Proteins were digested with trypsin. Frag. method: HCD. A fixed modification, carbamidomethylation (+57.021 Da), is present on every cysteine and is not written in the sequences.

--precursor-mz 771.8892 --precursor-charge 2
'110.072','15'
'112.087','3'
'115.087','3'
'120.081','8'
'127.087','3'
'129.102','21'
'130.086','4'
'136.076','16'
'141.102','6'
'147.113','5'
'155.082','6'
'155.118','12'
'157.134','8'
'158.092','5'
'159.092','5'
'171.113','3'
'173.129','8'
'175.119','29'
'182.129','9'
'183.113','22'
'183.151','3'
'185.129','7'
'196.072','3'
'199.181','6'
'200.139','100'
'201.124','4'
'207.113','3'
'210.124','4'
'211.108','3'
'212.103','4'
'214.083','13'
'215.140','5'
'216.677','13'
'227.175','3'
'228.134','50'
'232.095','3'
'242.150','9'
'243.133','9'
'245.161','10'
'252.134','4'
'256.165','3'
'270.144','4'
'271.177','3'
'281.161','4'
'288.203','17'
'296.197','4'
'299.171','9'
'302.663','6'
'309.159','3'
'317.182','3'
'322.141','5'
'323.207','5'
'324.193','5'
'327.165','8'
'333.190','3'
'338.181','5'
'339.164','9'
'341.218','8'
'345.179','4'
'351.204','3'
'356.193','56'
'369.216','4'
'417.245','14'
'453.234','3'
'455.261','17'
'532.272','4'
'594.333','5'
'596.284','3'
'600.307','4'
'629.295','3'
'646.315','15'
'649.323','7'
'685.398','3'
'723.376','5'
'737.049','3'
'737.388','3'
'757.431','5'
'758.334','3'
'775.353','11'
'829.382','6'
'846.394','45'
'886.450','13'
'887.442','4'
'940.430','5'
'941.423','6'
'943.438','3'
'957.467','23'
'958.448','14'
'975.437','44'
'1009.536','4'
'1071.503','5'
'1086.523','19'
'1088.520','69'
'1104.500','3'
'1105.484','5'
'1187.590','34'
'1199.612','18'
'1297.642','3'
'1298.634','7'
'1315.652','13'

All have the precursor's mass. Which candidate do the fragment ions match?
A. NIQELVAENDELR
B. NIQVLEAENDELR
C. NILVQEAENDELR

B fits best. Matched fragment ions of the b and y series: 11 for A, 14 for B and 11 for C.

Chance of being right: 0.99
What each peak is: 175.119 y1+; 288.203 y2+; 417.245 y3+; 532.272 y4+; 646.315 y5+; 775.353 y6+; 846.394 y7+; 975.437 y8+; 1088.520 y9+; 1187.590 y10+; 1315.652 y11+; 228.134 b2+; 356.193 b3+; 455.261 b4+; 158.092 y1-NH3+; 271.177 y2-NH3+; 758.334 y6-NH3+; 1071.503 y9-NH3+; 1297.642 y11-H2O+; 649.323 y11-H2O++; 210.124 b2-H2O+; 211.108 b2-NH3+; 338.181 b3-H2O+; 339.164 b3-NH3+; 200.139 a2+; 215.140 LE-CO internal; 242.150 IQ internal; 243.133 LE internal; 341.218 IQV internal; 112.087 imm. R-NH3